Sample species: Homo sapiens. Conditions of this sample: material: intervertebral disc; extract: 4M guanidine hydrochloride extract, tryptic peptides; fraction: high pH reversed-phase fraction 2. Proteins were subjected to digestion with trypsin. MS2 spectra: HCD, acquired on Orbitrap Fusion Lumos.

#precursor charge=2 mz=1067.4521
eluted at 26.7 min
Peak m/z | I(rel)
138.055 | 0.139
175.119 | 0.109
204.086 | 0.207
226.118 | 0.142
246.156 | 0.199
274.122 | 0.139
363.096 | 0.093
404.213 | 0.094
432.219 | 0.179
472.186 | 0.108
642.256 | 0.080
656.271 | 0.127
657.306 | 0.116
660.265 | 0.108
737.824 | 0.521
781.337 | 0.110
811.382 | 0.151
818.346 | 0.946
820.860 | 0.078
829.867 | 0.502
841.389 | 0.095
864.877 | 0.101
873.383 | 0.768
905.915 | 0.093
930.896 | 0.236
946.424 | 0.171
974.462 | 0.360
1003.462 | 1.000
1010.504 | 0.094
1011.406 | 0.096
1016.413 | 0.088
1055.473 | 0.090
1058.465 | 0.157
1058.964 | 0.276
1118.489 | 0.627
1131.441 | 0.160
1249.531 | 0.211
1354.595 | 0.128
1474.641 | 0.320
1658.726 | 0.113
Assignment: LC(cam)N(deam)SPSPQMN(deam)GKPC(cam)EGEAR, confident, 99%
Modified residues: carbamidomethylation on C2, deamidation on N3, deamidation on N10 and carbamidomethylation on C14; Calculated mass: 2132.8925 Da; Precursor error: -1.3 ppm; Share of listed intensity explained: 77%; Backbone bonds with an ion: 12 of 18; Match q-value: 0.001; Source protein: Thrombospondin-1 (THBS1, P07996); Taxon: Homo sapiens
Identified fragments: 175.119 (y1), 226.118 (PQ internal), 246.156 (y2), 274.122 (b2), 363.096 (C(cam)N(deam)S internal), 432.219 (y4), 472.186 (PQMN(deam) internal), 642.256 (b6-H2O), 656.271 (PSPQMN(deam) internal), 657.306 (PQMN(deam)GK internal), 660.265 (b6), 737.824 (y13^2), 781.337 (y14^2), 818.346 (y7), 820.860 (y15-H2O^2), 829.867 (y15^2), 864.877 (y16-NH3^2), 873.383 (y16^2), 930.896 (y17^2), 1003.462 (y9), 1016.413 (b9), 1118.489 (y10), 1131.441 (b10), 1249.531 (y11), 1474.641 (y13), 1658.726 (y15)